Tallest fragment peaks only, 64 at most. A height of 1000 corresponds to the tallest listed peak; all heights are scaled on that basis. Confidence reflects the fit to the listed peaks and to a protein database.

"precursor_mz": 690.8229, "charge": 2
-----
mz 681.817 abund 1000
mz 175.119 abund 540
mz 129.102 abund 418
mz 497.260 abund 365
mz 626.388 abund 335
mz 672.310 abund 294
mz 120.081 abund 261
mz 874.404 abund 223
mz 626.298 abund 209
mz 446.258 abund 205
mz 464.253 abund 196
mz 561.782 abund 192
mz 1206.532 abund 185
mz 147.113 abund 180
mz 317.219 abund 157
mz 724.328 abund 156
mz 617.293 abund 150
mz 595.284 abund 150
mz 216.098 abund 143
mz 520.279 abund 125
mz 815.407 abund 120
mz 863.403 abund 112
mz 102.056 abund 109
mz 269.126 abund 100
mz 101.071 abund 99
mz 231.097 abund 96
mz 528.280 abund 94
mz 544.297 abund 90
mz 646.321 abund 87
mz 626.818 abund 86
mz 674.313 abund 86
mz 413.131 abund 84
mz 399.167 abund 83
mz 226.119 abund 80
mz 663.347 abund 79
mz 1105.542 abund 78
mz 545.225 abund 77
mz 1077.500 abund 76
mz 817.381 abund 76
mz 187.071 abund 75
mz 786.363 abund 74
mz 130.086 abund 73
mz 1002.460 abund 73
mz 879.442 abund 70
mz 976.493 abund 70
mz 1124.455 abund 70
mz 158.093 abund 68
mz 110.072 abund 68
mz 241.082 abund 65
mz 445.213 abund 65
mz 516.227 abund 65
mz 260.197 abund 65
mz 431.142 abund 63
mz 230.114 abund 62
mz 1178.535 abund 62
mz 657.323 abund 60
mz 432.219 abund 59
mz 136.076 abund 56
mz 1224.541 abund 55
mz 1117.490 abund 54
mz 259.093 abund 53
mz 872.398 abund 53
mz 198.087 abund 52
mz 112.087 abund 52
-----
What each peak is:
y1	175.119
y3	432.219
y4	595.284
y5	724.328
y7++	497.260
y8++	561.782
y9++	626.298
b2	259.093
b5	657.323
b6	786.363
b9	1206.532
y1-NH3	158.093
y6-NH3	863.403
y7-NH3	976.493
y8-NH3	1105.542
y9-H2O++	617.293
b2-H2O	241.082
a1	102.056
a2	231.097
a9	1178.535
p-H2O++	681.817
int. EELR	528.280
imm. Q	101.071
imm. R-NH3	112.087
imm. Y	136.076
Call: EEELREYQER - very high, 99%
Modifications: none
Chemical formula: C57H89N17O23
Precursor mass error: -0.3 ppm
Explained intensity: 47%
Cleavages seen: 7 of 9
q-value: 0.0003
Protein: Eukaryotic translation initiation factor 3 subunit A (EIF3A, Q14152)
Protein's organism: Homo sapiens
Order not shown by the fragments: L4-R5, Q8-E9

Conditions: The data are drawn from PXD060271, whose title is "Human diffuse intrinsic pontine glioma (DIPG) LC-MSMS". This one is from Homo sapiens. Protease for the digest: trypsin. Instrument: Q Exactive HF; fragmentation: HCD.